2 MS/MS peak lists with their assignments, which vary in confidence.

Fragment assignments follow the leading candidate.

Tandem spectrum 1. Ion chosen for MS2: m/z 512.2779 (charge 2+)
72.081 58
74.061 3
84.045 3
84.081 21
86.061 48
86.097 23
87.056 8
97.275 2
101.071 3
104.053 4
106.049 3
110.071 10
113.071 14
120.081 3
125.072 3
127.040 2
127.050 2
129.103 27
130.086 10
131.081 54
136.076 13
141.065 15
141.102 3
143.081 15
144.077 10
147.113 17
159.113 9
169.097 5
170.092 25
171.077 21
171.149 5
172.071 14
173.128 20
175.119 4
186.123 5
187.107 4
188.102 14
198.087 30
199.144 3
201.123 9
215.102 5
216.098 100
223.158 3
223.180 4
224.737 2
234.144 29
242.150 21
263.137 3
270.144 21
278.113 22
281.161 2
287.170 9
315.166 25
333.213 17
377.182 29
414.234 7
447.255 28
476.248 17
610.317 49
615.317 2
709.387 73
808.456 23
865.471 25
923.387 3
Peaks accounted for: 147.113 is y1 +K, 234.144 is y2 +S, 333.213 is y3 +V, 447.255 is y4 +N, 610.317 is y5 +Y, 709.387 is y6 +V, 808.456 is y7 +V, 865.471 is y8 +G, 216.098 is b2 +[+57.0215]-TG, 315.166 is b3 +V, 414.234 is b4 +V, 129.103 is y1-H2O, 130.086 is y1-NH3, 198.087 is b2-H2O, 131.081 is a1, 188.102 is a2, 287.170 is a3, 159.113 is int. VS-CO, 169.097 is int. VS-H2O, 171.149 is int. VV-CO, 187.107 is int. VS, 199.144 is int. VV, 263.137 is int. VY, 278.113 is int. YN, 377.182 is int. VYN, 476.248 is int. VVYN, 72.081 is immonium V, 74.061 is immonium T, 84.081 is immonium K-NH3, 87.056 is immonium N, 136.076 is immonium Y
Leading candidate: [+57.0215]-TGVVYNVSK
Confidence: very likely, 85%
Alternatives: other, long shot, 15%

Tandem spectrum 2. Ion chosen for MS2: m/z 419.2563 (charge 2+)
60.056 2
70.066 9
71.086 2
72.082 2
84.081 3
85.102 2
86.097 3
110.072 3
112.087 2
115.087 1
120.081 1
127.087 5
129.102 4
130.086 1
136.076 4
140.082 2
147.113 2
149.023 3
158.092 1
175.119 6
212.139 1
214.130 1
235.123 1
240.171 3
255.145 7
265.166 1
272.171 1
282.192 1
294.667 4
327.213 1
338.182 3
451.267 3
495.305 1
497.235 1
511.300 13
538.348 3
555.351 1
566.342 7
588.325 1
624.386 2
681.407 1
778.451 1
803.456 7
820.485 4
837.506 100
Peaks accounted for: 175.119 is y1 +R, 272.171 is y2 +P, 511.300 is y5 +PAA, 624.386 is y6 +L, 214.130 is b1 +[+57.0215]-R, 327.213 is b2 +L, 495.305 is b4 +PA, 566.342 is b5 +A, 158.092 is y1-NH3, 255.145 is y2-NH3, 538.348 is a5, 837.506 is parent, 70.066 is immonium P, 86.097 is immonium L/I, 112.087 is immonium R-NH3
Leading candidate: [+57.0215]-RLPAAPR
Confidence: likely, 80%
Alternatives: other, long shot, 20%

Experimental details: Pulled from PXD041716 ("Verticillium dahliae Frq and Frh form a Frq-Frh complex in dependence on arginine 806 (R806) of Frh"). The material is from Verticillium dahliae JR2. Mycelia grown 2 days in simulated xylem medium in light; GFP-trap pull-down; chloroform-methanol extraction; trypsin digestion with RapiGest; StageTip cleanup; LC-MS/MS on Q Exactive HF (HCD); MaxQuant/Perseus label-free analysis. The enzyme used for digestion was trypsin. Measured on Q Exactive HF. Fragment m/z values are singly charged equivalents where a charge could be assigned, and as recorded otherwise.